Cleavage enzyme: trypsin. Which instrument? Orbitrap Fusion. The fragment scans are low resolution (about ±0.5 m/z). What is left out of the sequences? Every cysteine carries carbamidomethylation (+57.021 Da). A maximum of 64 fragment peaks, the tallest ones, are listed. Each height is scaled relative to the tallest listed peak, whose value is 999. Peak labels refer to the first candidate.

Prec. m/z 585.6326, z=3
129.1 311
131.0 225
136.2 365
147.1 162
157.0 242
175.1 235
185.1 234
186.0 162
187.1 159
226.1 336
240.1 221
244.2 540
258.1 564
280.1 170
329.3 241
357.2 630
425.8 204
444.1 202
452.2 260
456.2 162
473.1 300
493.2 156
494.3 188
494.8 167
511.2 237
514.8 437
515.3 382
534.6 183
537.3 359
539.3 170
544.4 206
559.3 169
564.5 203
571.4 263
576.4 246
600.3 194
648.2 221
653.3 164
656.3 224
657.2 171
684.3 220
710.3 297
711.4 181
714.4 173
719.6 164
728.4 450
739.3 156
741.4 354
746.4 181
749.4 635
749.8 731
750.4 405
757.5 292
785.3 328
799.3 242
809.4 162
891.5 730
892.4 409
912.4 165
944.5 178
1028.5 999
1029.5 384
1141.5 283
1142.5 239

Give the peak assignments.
{"147.1": "y1 +K", "244.2": "y2 +P", "600.3": "y5 +NNQ", "728.4": "y6 +Q", "891.5": "y7 +Y", "1028.5": "y8 +H", "1141.5": "y9 +I", "571.4": "y9 2+", "656.3": "y11 2+ +AV", "749.8": "y13 2+ +GE", "799.3": "y14 2+ +V", "258.1": "b3 +GTV", "444.1": "b5 +GE", "515.3": "b6 +A", "129.1": "y1-H2O", "226.1": "y2-H2O", "710.3": "y6-H2O", "240.1": "b3-H2O", "131.0": "a2", "136.2": "immonium Y", "892.4": "y7 isotope", "1029.5": "y8 isotope", "1142.5": "y9 isotope"}

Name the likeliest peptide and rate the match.
1. GTVGEAVIHYQNNQPK | 99%

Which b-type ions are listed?
b3, b5 and b6.

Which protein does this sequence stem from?
Ribosomal RNA small subunit methyltransferase I (rsmI, Q115E3), residues 203 to 218.